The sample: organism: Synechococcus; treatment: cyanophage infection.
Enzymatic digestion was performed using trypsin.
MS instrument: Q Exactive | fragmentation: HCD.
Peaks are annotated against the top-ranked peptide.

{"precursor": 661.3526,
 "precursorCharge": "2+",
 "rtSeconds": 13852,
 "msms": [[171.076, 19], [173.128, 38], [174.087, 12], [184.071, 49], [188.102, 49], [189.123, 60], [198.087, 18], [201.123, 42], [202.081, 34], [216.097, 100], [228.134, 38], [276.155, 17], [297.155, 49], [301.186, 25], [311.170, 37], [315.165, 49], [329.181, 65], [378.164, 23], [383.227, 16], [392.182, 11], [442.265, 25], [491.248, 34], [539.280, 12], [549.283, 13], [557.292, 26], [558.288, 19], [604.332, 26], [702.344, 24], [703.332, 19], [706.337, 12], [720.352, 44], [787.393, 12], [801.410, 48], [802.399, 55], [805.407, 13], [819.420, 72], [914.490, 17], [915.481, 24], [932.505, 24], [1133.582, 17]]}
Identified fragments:
189.12: y2 +LG
276.16: y3 +S
216.10: b2 +NT
329.18: b3 +L
442.27: b4 +L
557.29: b5 +D
720.35: b6 +Y
819.42: b7 +V
932.51: b8 +I
1133.58: b10 +NS
198.09: b2-H2O
311.17: b3-H2O
539.28: b5-H2O
702.34: b6-H2O
703.33: b6-NH3
801.41: b7-H2O
802.40: b7-NH3
914.49: b8-H2O
915.48: b8-NH3
188.10: a2
301.19: a3
173.13: int SL-CO
174.09: int NS-CO
184.07: int NS-H2O
201.12: int SL
202.08: int NS
228.13: int IN
297.16: int INS-H2O
315.17: int INS
378.16: int DYV
392.18: int LDY
491.25: int LDYV
Proposed peptide: NTLLDYVINSLG, very high
Precursor mass error: -1.4 ppm
Matched intensity: 90%
Bonds covered: 9 of 11
Cleavage: one end was not made by the enzyme
Order not shown by the fragments: N1-T2, L11-G12